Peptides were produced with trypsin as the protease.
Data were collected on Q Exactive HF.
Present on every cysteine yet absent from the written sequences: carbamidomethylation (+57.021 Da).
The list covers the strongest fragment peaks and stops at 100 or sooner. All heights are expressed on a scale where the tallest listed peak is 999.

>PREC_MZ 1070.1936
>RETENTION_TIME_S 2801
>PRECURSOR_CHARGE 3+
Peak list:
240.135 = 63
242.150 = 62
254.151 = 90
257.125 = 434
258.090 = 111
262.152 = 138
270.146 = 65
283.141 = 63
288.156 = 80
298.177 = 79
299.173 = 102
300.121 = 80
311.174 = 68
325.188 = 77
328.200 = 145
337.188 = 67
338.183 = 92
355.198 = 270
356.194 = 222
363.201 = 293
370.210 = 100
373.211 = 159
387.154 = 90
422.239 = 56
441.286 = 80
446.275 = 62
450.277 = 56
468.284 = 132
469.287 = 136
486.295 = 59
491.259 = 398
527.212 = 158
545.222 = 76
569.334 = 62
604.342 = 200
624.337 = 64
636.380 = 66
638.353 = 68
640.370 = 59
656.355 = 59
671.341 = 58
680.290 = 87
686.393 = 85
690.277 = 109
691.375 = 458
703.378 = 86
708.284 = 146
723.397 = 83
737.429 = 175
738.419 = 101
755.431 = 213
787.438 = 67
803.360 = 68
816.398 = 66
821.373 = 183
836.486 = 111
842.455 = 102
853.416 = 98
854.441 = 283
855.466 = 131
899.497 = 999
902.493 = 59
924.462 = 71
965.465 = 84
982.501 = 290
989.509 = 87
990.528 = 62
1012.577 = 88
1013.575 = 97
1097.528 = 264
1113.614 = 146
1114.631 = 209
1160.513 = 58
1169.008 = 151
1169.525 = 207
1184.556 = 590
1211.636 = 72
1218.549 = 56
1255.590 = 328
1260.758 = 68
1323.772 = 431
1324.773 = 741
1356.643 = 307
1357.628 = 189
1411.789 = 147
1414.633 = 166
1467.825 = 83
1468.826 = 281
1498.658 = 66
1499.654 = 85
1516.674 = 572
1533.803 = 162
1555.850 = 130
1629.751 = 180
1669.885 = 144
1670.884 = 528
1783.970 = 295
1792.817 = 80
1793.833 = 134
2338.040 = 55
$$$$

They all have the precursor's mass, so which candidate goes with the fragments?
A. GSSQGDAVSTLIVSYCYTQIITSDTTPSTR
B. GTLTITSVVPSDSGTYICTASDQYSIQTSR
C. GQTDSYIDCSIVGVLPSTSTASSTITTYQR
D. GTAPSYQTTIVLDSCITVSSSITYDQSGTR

B, which is GTLTITSVVPSDSGTYICTASDQYSIQTSR.

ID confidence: 0.99
What each peak is:
  254.15 b3-H2O+
  262.15 y2+
  270.15 internal TSV-H2O
  288.16 internal TSV
  300.12 internal PSD
  337.19 y6-H2O++
  355.20 b4-H2O+
  363.20 y3+
  373.21 b4+
  387.15 internal PSDS
  468.28 b5-H2O+
  486.30 b5+
  491.26 y4+
  545.22 internal PSDSGT
  569.33 b6-H2O+
  604.34 y5+
  656.36 b7-H2O+
  691.38 y6+
  755.43 b8-H2O+
  854.44 y7+
  965.47 y8-NH3+
  982.50 y8+
  1097.53 y9+
  1160.51 y21-NH3++
  1169.01 y21++
  1184.56 y10+
  1218.55 y22++
  1255.59 y11+
  1356.64 y12+
  1498.66 y13-H2O+
  1499.65 y13-NH3+
  1516.67 y13+
  1629.75 y14+
  1792.82 y15+
  1793.83 y15+ M+1
Probably mixed in: GQAVLDSGSPITIPVGAETLGR/2 at m/z 1069.59, with b3+ 257.13, b4+ 356.19, y4+ 446.28, b7+ 671.34, y7+ 703.38, y9+ 899.50, y10+ 1012.58, y13+ 1323.77, y15+ 1467.83, y17+ 1669.89